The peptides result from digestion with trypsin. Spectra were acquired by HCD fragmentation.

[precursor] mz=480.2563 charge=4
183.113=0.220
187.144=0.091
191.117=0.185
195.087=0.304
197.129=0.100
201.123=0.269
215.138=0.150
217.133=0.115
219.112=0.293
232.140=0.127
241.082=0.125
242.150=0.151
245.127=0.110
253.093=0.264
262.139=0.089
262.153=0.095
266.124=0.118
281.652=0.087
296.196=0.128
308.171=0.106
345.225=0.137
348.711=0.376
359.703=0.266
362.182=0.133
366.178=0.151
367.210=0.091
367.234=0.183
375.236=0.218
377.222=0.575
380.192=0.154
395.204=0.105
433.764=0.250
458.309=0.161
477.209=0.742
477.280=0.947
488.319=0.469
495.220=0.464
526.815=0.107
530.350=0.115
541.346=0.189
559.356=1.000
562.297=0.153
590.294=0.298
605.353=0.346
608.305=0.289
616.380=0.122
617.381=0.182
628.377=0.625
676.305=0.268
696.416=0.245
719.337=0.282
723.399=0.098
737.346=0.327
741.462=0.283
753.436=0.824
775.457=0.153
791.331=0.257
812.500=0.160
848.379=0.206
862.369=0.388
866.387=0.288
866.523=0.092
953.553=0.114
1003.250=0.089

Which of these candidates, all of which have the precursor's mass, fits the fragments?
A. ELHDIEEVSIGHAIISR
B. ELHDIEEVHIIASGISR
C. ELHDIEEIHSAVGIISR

Answer: A (ELHDIEEVSIGHAIISR). The counts of b and y ions that match are 18 for A, 10 for B and 9 for C.

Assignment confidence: almost certain
Peaks accounted for: [(262.15, "y2"), (375.24, "y3"), (488.32, "y4"), (559.36, "y5"), (696.42, "y6"), (348.71, "y6²⁺"), (753.44, "y7"), (377.22, "y7²⁺"), (866.52, "y8"), (433.76, "y8²⁺"), (953.55, "y9"), (477.28, "y9²⁺"), (526.82, "y10²⁺"), (380.19, "b3"), (495.22, "b4"), (608.31, "b5"), (737.35, "b6"), (866.39, "b7"), (245.13, "y2-NH3"), (541.35, "y5-H2O"), (362.18, "b3-H2O"), (477.21, "b4-H2O"), (590.29, "b5-H2O"), (719.34, "b6-H2O"), (848.38, "b7-H2O"), (215.14, "a2"), (183.11, "SI-H2O internal"), (195.09, "GH internal"), (201.12, "SI internal"), (253.09, "HD internal"), (266.12, "GHA internal"), (308.17, "IGH internal"), (366.18, "LHD internal"), (395.20, "SIGH internal")]